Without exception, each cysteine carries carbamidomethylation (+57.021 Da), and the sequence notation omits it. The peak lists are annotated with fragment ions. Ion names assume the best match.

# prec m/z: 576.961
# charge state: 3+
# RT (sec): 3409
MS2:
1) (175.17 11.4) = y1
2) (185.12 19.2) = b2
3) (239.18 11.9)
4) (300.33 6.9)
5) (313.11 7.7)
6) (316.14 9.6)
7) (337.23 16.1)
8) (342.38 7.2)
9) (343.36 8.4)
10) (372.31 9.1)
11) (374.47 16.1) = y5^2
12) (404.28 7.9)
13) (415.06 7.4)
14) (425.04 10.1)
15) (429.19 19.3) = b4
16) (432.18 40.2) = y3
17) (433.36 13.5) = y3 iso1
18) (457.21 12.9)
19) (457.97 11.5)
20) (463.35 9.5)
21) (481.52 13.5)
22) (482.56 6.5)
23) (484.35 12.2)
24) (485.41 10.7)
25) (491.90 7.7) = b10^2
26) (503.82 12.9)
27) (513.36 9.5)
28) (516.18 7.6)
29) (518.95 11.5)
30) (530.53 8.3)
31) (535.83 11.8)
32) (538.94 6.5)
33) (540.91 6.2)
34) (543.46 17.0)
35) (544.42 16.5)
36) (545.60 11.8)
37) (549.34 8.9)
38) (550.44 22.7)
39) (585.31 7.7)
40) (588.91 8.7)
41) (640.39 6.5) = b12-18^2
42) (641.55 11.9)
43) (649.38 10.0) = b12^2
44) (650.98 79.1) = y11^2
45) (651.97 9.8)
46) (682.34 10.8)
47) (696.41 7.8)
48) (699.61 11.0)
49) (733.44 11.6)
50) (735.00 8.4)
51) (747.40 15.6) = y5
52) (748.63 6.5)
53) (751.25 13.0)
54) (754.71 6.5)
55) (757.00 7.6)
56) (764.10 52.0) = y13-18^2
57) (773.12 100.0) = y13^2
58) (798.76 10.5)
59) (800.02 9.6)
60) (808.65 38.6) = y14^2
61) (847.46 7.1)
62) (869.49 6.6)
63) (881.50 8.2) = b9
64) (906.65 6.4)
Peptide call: IAQ(+0.98)DPKGLGTWEAWR 90%
Mods: deamidation on Q3 | Explained intensity: 47% | Order not fixed by the main ion series: Q3-D4, P5-G9, W11-E12, A13-W14

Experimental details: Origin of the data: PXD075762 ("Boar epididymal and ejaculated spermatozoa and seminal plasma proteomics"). The sample was sourced from Sus scrofa domesticus. The sample: strain: Pietrain; material: epididymal spermatozoa; health: mature fertile; fraction: gel band 18; extract: SDS extraction, SDS-PAGE in-gel tryptic digest. The peptides result from digestion with trypsin. Fragment spectra were generated by CID and measured on LTQ Orbitrap Velos. Expect fragment mass errors of up to 0.5 m/z.